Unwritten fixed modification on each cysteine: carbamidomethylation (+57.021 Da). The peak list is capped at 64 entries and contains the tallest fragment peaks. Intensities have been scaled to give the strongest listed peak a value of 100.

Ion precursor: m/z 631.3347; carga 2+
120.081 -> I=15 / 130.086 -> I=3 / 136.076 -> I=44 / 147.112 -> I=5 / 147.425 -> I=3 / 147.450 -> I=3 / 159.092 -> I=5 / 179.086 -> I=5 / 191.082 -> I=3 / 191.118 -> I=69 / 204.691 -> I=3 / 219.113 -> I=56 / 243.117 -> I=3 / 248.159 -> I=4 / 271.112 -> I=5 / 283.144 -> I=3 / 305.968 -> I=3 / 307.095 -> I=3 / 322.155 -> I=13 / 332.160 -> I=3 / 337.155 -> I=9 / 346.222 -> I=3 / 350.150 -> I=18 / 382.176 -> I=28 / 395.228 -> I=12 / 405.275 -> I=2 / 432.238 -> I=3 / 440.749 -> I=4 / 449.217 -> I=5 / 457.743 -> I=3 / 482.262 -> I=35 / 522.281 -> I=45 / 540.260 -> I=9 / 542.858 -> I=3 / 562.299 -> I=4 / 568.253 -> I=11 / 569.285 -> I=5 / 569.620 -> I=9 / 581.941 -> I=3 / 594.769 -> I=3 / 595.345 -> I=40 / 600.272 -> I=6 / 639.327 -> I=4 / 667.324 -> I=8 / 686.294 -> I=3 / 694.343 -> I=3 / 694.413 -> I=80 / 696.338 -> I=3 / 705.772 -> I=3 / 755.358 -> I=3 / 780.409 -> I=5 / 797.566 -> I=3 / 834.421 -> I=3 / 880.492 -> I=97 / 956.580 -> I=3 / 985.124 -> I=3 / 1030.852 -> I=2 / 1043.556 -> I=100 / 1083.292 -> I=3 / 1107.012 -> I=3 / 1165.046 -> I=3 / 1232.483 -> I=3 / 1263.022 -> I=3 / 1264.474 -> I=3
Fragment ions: [(120.081, "F immonium"), (130.086, "y1-NH3"), (136.076, "Y immonium"), (147.112, "y1"), (159.092, "W immonium"), (191.118, "a2"), (219.113, "b2"), (248.159, "y2"), (322.155, "int(YW-CO)"), (350.150, "int(YW)"), (382.176, "b3"), (395.228, "y3"), (432.238, "y7-NH3^2"), (440.749, "y7^2"), (449.217, "int(YWV)"), (482.262, "y4"), (522.281, "y8^2"), (540.260, "a4"), (562.299, "int(YWVL)"), (568.253, "b4"), (595.345, "y5"), (639.327, "a5"), (667.324, "b5"), (694.413, "y6"), (780.409, "b6"), (880.492, "y7"), (1043.556, "y8")]
Proposed peptide: AFYWVLSFTK
Conf.: very high
Molecular formula: C65H88N12O14
Calculated monoisotopic mass: 1260.6543 Da
Precursor error: +0.4 ppm
Cleavages seen: 8 of 9

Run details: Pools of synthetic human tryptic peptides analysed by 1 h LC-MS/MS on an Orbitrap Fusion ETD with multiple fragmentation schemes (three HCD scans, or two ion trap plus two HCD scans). Conditions of this sample: run type: standard. Spectra were acquired by HCD fragmentation. The sample consists of synthetic peptides.